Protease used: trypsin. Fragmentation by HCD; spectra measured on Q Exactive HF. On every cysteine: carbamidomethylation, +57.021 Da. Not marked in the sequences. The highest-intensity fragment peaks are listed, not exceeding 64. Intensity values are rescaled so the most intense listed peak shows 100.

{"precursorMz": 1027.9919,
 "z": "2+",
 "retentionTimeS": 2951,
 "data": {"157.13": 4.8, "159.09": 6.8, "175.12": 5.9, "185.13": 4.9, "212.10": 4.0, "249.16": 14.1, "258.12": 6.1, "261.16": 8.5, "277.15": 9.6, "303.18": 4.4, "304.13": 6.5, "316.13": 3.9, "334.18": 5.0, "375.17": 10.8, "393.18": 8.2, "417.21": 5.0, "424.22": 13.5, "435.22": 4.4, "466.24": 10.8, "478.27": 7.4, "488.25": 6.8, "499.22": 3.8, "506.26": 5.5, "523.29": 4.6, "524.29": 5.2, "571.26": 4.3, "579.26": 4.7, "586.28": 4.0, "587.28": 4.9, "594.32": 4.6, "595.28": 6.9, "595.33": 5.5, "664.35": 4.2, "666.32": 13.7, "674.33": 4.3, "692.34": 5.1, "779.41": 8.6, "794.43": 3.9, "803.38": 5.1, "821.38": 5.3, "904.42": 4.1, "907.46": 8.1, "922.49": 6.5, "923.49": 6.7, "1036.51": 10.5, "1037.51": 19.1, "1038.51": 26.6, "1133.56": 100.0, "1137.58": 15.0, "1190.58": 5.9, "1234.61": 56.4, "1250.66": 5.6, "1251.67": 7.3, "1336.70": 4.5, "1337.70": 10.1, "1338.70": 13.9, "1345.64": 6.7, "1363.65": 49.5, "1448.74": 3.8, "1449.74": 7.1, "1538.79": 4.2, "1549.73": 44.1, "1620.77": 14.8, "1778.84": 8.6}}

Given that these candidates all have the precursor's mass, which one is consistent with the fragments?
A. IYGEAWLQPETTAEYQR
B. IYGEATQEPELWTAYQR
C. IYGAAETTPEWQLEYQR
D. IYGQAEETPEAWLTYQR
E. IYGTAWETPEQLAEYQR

Which one? E, IYGTAWETPEQLAEYQR.

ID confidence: 0.99
Matched peaks:
157.13: LA-CO internal
159.09: Imm-W
175.12: y1
185.13: LA internal
249.16: a2
258.12: AW internal
277.15: b2
303.18: y2
316.13: WE internal
334.18: b3
393.18: YGTA internal
417.21: b4-H2O
435.22: b4
466.24: y3
478.27: a5
488.25: b5-H2O
506.26: b5
595.28: y4
664.35: a6
666.32: y5
674.33: b6-H2O
692.34: b6
779.41: y6
803.38: b7-H2O
821.38: b7
904.42: b8-H2O
907.46: y7
1036.51: y8
1133.56: y9
1234.61: y10
1345.64: y11-H2O
1363.65: y11
1549.73: y12
1620.77: y13
1778.84: y15